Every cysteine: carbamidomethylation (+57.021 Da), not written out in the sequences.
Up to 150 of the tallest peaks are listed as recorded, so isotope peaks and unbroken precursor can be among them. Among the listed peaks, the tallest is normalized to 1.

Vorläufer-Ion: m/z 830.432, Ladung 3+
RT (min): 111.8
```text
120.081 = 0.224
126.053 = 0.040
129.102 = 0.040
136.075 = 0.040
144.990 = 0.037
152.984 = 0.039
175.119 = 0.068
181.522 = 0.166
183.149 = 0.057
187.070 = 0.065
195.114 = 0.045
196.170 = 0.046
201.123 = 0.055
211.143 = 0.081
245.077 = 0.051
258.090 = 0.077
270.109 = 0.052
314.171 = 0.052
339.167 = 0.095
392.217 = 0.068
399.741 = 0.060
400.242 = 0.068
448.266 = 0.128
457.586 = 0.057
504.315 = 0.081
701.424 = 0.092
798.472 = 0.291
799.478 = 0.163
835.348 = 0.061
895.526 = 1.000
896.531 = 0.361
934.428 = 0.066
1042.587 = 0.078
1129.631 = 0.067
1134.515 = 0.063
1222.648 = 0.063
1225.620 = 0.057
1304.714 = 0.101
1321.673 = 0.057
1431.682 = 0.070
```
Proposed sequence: ADEDVAAYVAELLSFPPPLVSTGK [0.90]
Chemical formula: C114H177N25O37
Backbone bonds with an ion: 10 of 23
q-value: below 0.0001
Observed mass: 2488.274 Da
Order taken from the database: A1-D2, E3-Y8, A10-E11, P18-V20, S21-K24
Fragment assignments:
ion	m/z
y4	392.217
y7	701.424
y8	798.472
y8++	399.741
y9	895.526
y9++	448.266
y10	1042.587
y11	1129.631
b2	187.070
b8	835.348
b9	934.428
b11	1134.515
y1-H2O	129.102
int PL-CO	183.149
int PP	195.114
int LS	201.123
int PL	211.143
int DE	245.077
int AEL	314.171
int PPPLV	504.315
immonium F	120.081
immonium Y	136.075
y8 isotope	799.478
y9 isotope	896.531

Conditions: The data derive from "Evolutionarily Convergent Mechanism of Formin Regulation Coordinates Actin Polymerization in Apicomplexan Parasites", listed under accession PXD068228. This sample is of Toxoplasma gondii ME49 origin. Recorded for this sample: strain: ME49; extract: in-gel tryptic digest. Enzyme: trypsin. The mass spectrometer was Orbitrap Eclipse.